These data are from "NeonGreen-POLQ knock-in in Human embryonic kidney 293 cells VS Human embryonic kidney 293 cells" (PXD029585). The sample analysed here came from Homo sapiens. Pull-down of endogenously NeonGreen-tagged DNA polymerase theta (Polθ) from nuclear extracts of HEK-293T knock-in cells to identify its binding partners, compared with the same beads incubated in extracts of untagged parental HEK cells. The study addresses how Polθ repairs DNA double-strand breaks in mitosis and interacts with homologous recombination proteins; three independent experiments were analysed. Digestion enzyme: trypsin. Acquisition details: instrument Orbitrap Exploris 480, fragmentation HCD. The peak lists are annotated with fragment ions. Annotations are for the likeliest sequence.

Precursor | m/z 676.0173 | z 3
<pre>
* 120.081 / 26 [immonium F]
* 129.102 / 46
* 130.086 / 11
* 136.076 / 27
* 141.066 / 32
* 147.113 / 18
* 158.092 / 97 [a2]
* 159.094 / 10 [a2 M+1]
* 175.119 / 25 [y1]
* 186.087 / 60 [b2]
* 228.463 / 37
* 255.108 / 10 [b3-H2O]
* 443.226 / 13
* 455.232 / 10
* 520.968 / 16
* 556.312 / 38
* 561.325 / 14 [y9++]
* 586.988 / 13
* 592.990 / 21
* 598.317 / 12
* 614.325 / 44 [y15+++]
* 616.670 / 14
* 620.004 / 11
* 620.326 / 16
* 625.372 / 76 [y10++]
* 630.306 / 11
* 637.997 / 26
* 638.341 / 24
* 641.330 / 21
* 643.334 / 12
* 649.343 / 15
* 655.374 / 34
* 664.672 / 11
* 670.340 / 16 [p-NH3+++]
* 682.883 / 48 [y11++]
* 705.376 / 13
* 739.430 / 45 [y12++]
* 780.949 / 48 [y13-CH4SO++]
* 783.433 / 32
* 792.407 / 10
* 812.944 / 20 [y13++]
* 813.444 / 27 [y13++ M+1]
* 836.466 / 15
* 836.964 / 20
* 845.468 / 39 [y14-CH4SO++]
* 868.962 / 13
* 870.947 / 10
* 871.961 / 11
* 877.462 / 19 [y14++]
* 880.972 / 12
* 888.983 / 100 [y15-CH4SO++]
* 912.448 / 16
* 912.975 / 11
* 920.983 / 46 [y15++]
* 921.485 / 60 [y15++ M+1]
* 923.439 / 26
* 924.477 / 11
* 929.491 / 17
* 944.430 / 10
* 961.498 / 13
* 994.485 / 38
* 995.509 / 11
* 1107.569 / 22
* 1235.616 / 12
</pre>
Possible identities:
#1 NASEM[+15.9949]IDKLTLTFNRTR	secure
Theoretical neutral mass: 2025.0313 Da
Precursor error: -0.6 ppm
Explained intensity: 51%
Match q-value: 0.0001
Order not fixed by the main ion series: N1-A2, L9-T16